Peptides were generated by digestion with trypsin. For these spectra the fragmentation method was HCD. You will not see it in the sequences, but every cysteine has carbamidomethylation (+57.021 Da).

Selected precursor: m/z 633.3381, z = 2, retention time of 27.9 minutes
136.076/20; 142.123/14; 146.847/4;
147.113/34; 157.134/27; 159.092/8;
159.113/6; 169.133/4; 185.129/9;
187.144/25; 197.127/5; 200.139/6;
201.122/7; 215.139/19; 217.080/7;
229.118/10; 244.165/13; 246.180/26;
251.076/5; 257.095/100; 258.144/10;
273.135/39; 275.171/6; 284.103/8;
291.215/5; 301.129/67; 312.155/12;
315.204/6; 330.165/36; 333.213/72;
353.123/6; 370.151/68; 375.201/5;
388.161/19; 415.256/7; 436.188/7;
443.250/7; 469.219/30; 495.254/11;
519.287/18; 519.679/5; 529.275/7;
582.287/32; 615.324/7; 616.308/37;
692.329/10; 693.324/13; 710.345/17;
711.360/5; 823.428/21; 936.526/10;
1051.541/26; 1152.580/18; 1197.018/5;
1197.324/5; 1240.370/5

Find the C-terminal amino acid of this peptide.
Lysine [K].

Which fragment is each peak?
imm. Y = 136.076 | y1 = 147.113 | a2 = 187.144 | b2-18 = 197.127 | b2 = 215.139 | y2-17 = 258.144 | y2 = 275.171 | b3-18 = 312.155 | b3 = 330.165 | a4 = 415.256 | b4 = 443.250 | y4 = 495.254 | y5 = 582.287 | y6-18 = 692.329 | y6-17 = 693.324 | y6 = 710.345 | y7 = 823.428 | y9 = 1051.541 | y10 = 1152.580

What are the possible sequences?
ITDLLQSGYQK
Estimated probability: 0.99

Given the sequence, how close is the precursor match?
The m/z should be 633.3404 in theory, so the error is -3.7 ppm.

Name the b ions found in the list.
b2, b3 and b4.

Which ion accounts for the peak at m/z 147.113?
m/z 147.113 corresponds to y1, i.e. the last residue (K), charge 1+.

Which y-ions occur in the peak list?
y1, y2, y4, y5, y6, y7, y9 and y10.